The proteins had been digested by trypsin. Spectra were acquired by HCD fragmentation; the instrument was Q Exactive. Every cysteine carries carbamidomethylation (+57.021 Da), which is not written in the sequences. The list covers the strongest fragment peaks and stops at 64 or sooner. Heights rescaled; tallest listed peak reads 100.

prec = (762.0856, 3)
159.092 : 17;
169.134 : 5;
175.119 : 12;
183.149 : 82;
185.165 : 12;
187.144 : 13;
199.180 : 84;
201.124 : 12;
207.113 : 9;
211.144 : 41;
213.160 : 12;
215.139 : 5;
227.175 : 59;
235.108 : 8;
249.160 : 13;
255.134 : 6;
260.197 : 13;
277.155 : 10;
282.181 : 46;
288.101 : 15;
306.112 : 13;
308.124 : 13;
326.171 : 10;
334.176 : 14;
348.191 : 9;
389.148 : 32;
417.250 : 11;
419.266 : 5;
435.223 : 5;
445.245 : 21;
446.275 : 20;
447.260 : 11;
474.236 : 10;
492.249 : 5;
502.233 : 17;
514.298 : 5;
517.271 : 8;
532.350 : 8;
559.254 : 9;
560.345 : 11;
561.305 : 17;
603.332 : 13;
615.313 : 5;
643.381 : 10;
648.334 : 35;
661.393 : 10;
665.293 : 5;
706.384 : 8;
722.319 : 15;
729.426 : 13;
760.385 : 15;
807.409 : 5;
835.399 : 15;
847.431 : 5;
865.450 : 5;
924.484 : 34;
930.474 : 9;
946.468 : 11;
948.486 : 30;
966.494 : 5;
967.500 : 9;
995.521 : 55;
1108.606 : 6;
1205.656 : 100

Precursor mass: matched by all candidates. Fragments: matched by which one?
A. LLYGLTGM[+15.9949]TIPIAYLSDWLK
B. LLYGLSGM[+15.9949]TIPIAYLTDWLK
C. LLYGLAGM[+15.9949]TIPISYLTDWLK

Select A (LLYGLTGM[+15.9949]TIPIAYLSDWLK). Matched b and y ions per candidate: 15 for A, 6 for B and 6 for C.

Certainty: 0.99
Fragment matches:
260.20: y(2)
446.28: y(3)
561.31: y(4)
648.33: y(5)
924.48: y(7)
995.52: y(8)
1108.61: y(9)
1205.66: y(10)
603.33: y(10)²⁺
227.18: b(2)
447.26: b(4)
560.35: b(5)
661.39: b(6)
865.45: b(8)
966.49: b(9)
643.38: b(6)-H2O
847.43: b(8)-H2O
948.49: b(9)-H2O
199.18: a(2)
419.27: a(4)
532.35: a(5)
183.15: internal-IP-CO
187.14: internal-LT-CO
201.12: internal-LS
207.11: internal-AY-CO
211.14: internal-IP
215.14: internal-LT
235.11: internal-AY
249.16: internal-LY-CO
277.16: internal-LY
282.18: internal-PIA
288.10: internal-TGM[+15.9949]-H2O
306.11: internal-TGM[+15.9949]
334.18: internal-LYG
348.19: internal-IAY
389.15: internal-SDW
435.22: internal-YGLT
445.25: internal-PIAY
502.23: internal-LSDW
159.09: imm(W)